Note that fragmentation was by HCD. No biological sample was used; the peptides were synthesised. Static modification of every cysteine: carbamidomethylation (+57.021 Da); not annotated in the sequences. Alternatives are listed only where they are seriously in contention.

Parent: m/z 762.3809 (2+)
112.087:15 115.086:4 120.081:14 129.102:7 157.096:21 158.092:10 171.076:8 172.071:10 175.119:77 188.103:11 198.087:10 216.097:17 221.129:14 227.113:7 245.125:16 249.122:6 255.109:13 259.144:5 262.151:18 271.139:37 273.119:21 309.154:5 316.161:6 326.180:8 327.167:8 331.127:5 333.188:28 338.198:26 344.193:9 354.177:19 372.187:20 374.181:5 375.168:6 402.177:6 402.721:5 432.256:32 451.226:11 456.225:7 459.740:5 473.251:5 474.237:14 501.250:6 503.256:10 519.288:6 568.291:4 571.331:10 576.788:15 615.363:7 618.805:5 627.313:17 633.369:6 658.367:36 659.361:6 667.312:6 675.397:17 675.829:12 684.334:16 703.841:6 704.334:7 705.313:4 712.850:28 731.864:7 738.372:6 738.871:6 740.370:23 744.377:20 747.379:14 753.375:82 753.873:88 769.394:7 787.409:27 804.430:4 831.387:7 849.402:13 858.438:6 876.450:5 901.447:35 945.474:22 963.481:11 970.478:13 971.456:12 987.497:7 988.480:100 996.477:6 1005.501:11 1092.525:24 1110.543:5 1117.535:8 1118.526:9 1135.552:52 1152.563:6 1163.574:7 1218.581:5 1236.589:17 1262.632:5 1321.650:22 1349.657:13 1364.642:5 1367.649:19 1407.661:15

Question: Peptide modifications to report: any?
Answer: The answer is no.

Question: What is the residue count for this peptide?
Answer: Length: 14 residues.

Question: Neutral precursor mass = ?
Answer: The m/z less the proton mass (1.00728), all multiplied by 2, is 1522.747 Da.

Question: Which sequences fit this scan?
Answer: VGNTFSNESRVASR
Confidence: 0.99

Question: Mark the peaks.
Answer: {"y9-NH3": 988.480, "p-NH3++": 753.873, "p-H2O++": 753.375, "y1": 175.119, "y10-NH3": 1135.552, "b3": 271.139, "y6-NH3": 658.367, "y8-NH3": 901.447, "y4": 432.256, "y3": 333.188, "y13++": 712.850, "y7-NH3": 787.409, "b10": 1092.525, "a13": 1321.650, "b2": 157.096, "internal-GNT": 273.119, "b4": 372.187, "b4-H2O": 354.177, "y12": 1367.649, "y2": 262.151, "internal-NT": 216.097, "y11++": 627.313, "y11-NH3": 1236.589, "y6": 675.397, "y12++": 684.334, "y2-NH3": 245.125, "y13-NH3": 1407.661, "y10++": 576.788, "imm R-NH3": 112.087, "internal-TF-CO": 221.129, "imm F": 120.081, "b13": 1349.657, "internal-GNT-H2O": 255.109, "y12-NH3++": 675.829, "y9": 1005.501, "internal-NT-CO": 188.103, "y8-NH3++": 451.226, "internal-GN": 172.071, "internal-NT-H2O": 198.087, "y5-NH3": 571.331, "y1-NH3": 158.092, "y9++": 503.256, "a4": 344.193, "a2": 129.102, "y13-NH3++": 704.334, "y9-H2O": 987.497, "internal-TF": 249.122, "b5-H2O": 501.250, "y3-NH3": 316.161, "y10": 1152.563, "y13-H2O++": 703.841, "y8++": 459.740, "y11-NH3++": 618.805, "y7++": 402.721, "b12": 1262.632, "internal-SNE": 331.127, "y7": 804.430}

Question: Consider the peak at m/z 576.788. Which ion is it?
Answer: The signal at m/z 576.788 corresponds to y10++, namely the last 10 residues (FSNESRVASR), charge 2+.

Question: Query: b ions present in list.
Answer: b2, b3, b4, b10, b12 and b13.

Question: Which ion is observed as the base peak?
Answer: The ion y9-NH3 gives the peak at m/z 988.480; it corresponds to the last 9 residues (SNESRVASR), charge 1+ after loss of ammonia.